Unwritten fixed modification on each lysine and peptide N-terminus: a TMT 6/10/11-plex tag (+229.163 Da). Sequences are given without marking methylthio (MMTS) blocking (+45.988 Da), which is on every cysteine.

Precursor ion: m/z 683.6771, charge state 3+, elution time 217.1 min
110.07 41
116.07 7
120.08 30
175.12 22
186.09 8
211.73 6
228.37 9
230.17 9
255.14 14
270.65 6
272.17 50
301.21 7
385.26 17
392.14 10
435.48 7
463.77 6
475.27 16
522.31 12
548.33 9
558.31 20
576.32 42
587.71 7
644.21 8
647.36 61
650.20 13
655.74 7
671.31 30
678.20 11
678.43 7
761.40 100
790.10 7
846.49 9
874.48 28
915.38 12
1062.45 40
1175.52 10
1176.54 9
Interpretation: ASSTANLIFEDCHIPR
P(correct): 0.99
Mods: only the fixed ones | Molecular formula: C85[13C]4H142N23[15N]O27S2 | Calculated monoisotopic mass: 2048.0022 Da | Error: +3.5 ppm | Explained intensity: 84% | Cleavages seen: 13 of 15 | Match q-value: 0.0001 | Observed mass: 2048.009 Da
Explained peaks: y(1) (175.12) | y(2) (272.17) | y(3) (385.26) | y(4) (522.31) | y(5) (671.31) | y(7) (915.38) | y(8) (1062.45) | y(9) (1175.52) | b(1) (301.21) | b(3) (475.27) | b(4) (576.32) | b(5) (647.36) | b(6) (761.40) | b(7) (874.48) | y(2)-NH3 (255.14) | b(4)-H2O (558.31) | a(4) (548.33) | a(7) (846.49) | int. AN (186.09) | int. FED (392.14) | Imm-H (110.07) | Imm-F (120.08) | intact tag (230.17)

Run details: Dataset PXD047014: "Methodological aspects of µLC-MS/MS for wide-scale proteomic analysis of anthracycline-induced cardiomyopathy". Taxonomy: Oryctolagus cuniculus. Conditions of this sample: strain: New Zealand White; material: left ventricular myocardium; tmt channels: daunorubicin-treated and saline control, 3 animals each. The enzyme used for digestion was trypsin. Mass spectrometer Q Exactive, fragmentation HCD.